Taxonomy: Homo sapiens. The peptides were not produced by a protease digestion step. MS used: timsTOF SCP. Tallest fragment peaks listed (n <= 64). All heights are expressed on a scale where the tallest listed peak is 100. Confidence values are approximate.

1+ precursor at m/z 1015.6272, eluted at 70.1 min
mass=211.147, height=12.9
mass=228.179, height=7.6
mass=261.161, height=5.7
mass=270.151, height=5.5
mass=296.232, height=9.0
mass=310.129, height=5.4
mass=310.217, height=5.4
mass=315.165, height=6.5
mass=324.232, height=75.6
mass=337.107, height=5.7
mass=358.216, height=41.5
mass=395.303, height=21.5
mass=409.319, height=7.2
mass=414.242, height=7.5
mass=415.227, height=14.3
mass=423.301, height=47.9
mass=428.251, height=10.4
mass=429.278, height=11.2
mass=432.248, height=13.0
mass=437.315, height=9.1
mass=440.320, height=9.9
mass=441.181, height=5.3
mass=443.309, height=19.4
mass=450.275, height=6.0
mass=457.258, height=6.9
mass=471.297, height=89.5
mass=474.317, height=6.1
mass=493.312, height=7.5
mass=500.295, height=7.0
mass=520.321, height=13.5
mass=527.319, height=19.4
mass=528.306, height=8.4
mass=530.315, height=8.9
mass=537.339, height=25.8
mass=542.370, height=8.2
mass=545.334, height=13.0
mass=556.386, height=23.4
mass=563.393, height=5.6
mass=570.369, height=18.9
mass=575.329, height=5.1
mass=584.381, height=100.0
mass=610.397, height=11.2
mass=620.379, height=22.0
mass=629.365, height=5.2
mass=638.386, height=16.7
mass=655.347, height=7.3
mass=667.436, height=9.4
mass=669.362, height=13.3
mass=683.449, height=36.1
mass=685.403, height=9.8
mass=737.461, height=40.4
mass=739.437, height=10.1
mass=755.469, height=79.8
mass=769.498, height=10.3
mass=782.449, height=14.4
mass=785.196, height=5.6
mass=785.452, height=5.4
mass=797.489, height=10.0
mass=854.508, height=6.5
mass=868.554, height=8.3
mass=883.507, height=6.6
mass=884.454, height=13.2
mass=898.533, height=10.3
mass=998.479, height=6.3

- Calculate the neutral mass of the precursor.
  The m/z less the proton mass (1.00728), all multiplied by 1, is 1014.620 Da.

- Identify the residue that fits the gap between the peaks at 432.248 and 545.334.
  Observed difference: 113.086. Matching residue: leucine or isoleucine (L/I). Residue mass: 113.084.

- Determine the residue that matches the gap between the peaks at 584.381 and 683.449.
  The gap equals 99.068 and corresponds to valine (V), which has a residue mass of 99.068.

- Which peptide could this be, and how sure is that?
  FLPLIVNTV, probability 0.99

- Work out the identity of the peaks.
  * 211.147 = LP internal
* 261.161 = b2
* 315.165 = y3-18
* 324.232 = LPL internal
* 358.216 = b3
* 414.242 = y4-18
* 415.227 = y4-17
* 423.301 = PLIV internal
* 428.251 = IVNT internal
* 432.248 = y4
* 437.315 = LPLI internal
* 443.309 = a4
* 471.297 = b4
* 527.319 = y5-18
* 528.306 = y5-17
* 537.339 = PLIVN internal
* 545.334 = y5
* 556.386 = a5
* 584.381 = b5
* 638.386 = PLIVNT internal
* 683.449 = b6
* 737.461 = y7-18
* 755.469 = y7
* 769.498 = a7
* 797.489 = b7
* 868.554 = y8
* 898.533 = b8